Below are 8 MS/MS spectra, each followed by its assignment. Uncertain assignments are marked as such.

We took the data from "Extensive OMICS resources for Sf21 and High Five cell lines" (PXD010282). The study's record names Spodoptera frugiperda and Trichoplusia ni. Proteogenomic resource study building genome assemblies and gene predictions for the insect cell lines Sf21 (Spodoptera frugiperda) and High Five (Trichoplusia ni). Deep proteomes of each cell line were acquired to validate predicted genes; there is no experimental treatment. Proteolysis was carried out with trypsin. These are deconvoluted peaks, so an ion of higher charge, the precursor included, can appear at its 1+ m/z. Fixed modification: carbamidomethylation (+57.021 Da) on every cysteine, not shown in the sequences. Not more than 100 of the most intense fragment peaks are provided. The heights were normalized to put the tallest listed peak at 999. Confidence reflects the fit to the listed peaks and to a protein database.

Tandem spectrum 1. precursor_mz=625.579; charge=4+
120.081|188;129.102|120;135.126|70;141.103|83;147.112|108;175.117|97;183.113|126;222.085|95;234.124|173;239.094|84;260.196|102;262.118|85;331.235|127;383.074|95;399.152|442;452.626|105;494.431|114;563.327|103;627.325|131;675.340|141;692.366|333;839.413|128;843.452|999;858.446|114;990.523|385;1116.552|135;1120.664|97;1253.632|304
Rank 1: IFREELN(deam)NVHPISSGLETMALK
Estimated confidence: weak
Close rivals: IFREELNN(deam)VHPISSGLETMALK, weak
Explained peaks (top candidate):
mz,ion
692.37,y6
1253.63,b10
120.08,immonium F
675.34,b5
1116.55,b9
627.33,b10++
839.41,b15-NH3++
331.24,y3
129.10,y1-H2O
147.11,y1
563.33,y5
260.20,y2

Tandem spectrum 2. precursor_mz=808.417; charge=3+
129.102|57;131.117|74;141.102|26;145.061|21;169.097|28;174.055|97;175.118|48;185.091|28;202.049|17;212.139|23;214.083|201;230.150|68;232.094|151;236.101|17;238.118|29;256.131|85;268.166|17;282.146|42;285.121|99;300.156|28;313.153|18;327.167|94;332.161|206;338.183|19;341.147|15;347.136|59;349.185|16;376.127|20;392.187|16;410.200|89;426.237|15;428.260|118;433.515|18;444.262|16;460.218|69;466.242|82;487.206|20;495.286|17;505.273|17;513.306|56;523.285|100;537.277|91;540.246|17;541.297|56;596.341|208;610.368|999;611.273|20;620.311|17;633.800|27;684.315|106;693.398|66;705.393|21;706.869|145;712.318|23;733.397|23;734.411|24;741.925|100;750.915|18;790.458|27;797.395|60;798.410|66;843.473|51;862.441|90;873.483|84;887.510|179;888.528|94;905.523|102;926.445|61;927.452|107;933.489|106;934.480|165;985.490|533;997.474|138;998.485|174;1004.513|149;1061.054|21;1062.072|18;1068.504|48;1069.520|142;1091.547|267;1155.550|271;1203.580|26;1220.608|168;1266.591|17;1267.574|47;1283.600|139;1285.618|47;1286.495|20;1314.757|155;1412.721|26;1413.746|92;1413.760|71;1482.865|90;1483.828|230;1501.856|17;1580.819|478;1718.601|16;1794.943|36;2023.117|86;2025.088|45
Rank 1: SGSAPSAATLPAPTTKPPT(ph)PPAAVR
Estimated confidence: strong
Formula: C103H172N29O36P
Organism: Trichoplusia ni
Explained peaks:
mz,ion
610.37,y6
985.49,y9
1580.82,y15
596.34,internal-PAPTTK
214.08,b3-H2O
887.51,y9-H3PO4
1314.76,y13-H3PO4
232.09,b3
706.87,y13++
933.49,y18++
741.93,y15-H3PO4++
285.12,b4-H2O
327.17,internal-APSA
1482.87,y15-H3PO4
2023.12,y21-H3PO4
230.15,internal-TK
693.40,y7-H3PO4
513.31,y5
541.30,internal-PSAATL
175.12,y1
282.15,internal-PTT-H2O
1794.94,y17
169.10,internal-AP
300.16,internal-PTT
185.09,internal-PS
790.46,y8-H3PO4
141.10,internal-AP-CO
1412.72,y13
212.14,internal-TK-H2O
712.32,b9-H2O
1061.05,y21++
145.06,b2
611.27,b8-H2O
487.21,b6
376.13,internal-PPT(ph)
540.25,b7-H2O
444.26,y9-H3PO4++

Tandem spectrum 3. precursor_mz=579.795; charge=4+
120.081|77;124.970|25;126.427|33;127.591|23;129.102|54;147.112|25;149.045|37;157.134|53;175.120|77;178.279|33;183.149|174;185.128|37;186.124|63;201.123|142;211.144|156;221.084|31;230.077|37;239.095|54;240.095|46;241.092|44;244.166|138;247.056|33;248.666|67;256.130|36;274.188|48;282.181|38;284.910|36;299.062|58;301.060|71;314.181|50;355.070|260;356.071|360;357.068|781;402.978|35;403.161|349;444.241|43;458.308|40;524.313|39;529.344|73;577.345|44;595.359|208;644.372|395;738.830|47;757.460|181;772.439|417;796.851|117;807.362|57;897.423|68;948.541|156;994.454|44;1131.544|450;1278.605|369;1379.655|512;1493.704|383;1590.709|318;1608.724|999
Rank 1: GKQPIALN(deam)NTFEDDVRDNLR
Estimated confidence: weak
Close rivals: GKQPIALNN(deam)TFEDDVRDNLR, very weak
Explained peaks (top candidate):
mz,ion
1608.72,y13
1379.66,y11
1131.54,y9
772.44,y6
1493.70,y12
1278.61,y10
1590.71,y13-H2O
595.36,b6
183.15,internal-PI-CO
211.14,internal-PI
175.12,y1
120.08,immonium F
186.12,b2
157.13,internal-IA-CO
314.18,b3
738.83,y12-NH3++
577.35,b6-H2O
444.24,y7++
524.31,b5
282.18,internal-PIA
230.08,internal-N(deam)N
185.13,internal-IA

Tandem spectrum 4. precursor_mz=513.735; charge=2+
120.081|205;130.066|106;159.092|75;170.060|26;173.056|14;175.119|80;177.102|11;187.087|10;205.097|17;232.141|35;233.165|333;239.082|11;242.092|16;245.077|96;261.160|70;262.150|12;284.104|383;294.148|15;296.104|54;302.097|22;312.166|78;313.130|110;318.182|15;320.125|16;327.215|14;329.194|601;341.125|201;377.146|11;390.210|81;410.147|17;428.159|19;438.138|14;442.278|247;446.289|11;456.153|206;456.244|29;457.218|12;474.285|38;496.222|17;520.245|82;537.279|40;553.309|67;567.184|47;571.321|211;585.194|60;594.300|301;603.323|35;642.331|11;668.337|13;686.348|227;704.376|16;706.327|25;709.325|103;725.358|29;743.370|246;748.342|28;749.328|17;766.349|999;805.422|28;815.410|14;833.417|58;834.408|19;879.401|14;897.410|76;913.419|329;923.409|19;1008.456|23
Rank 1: WN(-nh3)GDELPGR
Estimated confidence: moderate
Explained peaks:
mz,ion
329.19,y3
284.10,b2
442.28,y4
743.37,y7
686.35,y6
571.32,y5
456.15,b4
341.13,b3
313.13,a3
245.08,internal-DE
175.12,y1
312.17,y3-NH3
159.09,immonium W
553.31,y5-H2O
585.19,b5
567.18,b5-H2O
232.14,y2
725.36,y7-H2O
302.10,internal-GDE
428.16,a4
173.06,internal-GD
438.14,b4-H2O
668.34,y6-H2O

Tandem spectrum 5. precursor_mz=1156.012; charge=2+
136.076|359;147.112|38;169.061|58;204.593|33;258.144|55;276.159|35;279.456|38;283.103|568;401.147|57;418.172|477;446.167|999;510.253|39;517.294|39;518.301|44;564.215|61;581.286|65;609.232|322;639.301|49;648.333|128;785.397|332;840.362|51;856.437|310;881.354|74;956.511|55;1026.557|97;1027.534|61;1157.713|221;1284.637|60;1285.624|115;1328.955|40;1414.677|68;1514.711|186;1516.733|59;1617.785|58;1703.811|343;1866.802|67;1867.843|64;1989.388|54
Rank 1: AN(-nh3)NYYSTTEEEAVAHMAAVEK
Estimated confidence: weak
Close rivals: ANN(-nh3)YYSTTEEEAVAHMAAVEK, very weak
Explained peaks (top candidate):
mz,ion
446.17,b4
283.10,b3
418.17,a4
136.08,immonium Y
785.40,y7
609.23,b5
856.44,y8
1514.71,y14
648.33,y6
1026.56,y10
1284.64,y12
169.06,b2
258.14,y2-H2O
517.29,y5
147.11,y1
276.16,y2

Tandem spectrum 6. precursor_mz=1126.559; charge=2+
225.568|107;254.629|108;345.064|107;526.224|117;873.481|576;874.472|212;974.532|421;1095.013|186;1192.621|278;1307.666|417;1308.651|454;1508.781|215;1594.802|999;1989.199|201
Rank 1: ESAQQLSTVDFATPSTSNVLR via the M+1 peak
Estimated confidence: moderate
Close rivals: ESAQQ(deam)LSTVDFATPSTSNVLR, very weak
Organism: Trichoplusia ni
Explained peaks (top candidate):
mz,ion
1594.80,y15
873.48,y8
974.53,y9
1307.67,y12
1192.62,y11
526.22,b5-H2O

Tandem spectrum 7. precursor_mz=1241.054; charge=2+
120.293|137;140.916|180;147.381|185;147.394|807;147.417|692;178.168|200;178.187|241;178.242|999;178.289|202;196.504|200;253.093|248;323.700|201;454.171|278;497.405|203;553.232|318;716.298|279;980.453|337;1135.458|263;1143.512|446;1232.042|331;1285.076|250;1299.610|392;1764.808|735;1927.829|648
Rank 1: HDNSVYTSNYGVYSSSDITSQR via the M+1 peak
Estimated confidence: strong
Formula: C104H154N30O41
Organism: Trichoplusia ni
Explained peaks:
mz,ion
1764.81,y16
1927.83,y17
1143.51,y10
1299.61,y12
980.45,y9
1232.04,p-NH3++
553.23,b5
716.30,b6
454.17,b4
253.09,b2

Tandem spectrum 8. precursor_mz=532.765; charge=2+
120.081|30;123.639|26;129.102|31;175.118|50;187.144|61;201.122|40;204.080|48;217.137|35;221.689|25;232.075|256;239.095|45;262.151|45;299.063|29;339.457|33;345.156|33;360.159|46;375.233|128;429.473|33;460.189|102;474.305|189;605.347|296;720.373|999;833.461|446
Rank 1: (carb)-GMLDMVISR
Estimated confidence: strong
Formula: C43H77N13O14S2
Explained peaks:
mz,ion
720.37,y6
833.46,y7
605.35,y5
232.08,b2
474.31,y4
375.23,y3
460.19,b4
175.12,y1
204.08,a2
360.16,internal-MLD
262.15,y2
201.12,internal-IS
345.16,b3